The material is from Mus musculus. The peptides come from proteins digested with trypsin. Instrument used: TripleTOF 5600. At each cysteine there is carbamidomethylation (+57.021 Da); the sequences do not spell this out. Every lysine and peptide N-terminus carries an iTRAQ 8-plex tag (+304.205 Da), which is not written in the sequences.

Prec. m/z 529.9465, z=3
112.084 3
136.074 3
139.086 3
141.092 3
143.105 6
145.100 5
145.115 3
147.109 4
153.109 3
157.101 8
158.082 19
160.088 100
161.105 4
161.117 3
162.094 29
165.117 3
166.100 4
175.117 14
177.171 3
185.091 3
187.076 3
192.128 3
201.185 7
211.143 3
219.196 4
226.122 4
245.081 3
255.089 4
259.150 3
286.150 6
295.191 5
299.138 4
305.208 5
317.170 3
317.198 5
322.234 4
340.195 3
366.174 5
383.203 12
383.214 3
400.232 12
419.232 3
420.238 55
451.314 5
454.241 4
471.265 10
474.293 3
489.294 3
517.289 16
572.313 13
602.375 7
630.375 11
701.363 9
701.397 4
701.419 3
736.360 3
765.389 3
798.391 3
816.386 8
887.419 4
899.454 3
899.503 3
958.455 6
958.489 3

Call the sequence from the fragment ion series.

The precursor ion (m/z 529.9465, charge 3+) has a neutral mass of 1586.818 Da.

For the y series, read from the C-terminus and start from water plus a proton (19.018):
y1 175.117: +156.099 = R
y3 400.232: +225.115 = maybe P + Q; order not shown
y4 471.265: +71.033 = A
y5 572.313: +101.048 = T
y6 701.363: +129.050 = E
y7 816.386: +115.023 = D
y8 887.419: +71.033 = A
y9 958.455: +71.036 = A
From the final y ion to the whole peptide (MH+): 629.37 = an unresolved gap

b series, read from the N-terminus, starting from a proton (1.007):
b1 420.238: +419.231 = D with the terminal +304.21
b2 517.289: +97.051 = P
b3 630.375: +113.086 = L/I
b4 701.419: +71.044 = A

Together the steps give DPLAADETA{225.115}R, with each open stretch written as its mass. Leu and Ile weigh the same, so both are written L.

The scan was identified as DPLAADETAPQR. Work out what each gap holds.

225.115 Da is PQ, whose residues add up to 225.111.
Calculated mass 1586.821 Da; observed 1586.818 Da.

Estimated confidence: firm, 99%
Peak annotations: 175.12: y1; 286.15: y2-NH3; 383.20: y3-NH3; 400.23: y3; 420.24: b1; 454.24: y4-NH3; 471.27: y4; 489.29: a2; 517.29: b2; 572.31: y5; 602.38: a3; 630.38: b3; 701.36: y6; 701.42: b4; 816.39: y7; 887.42: y8; 958.46: y9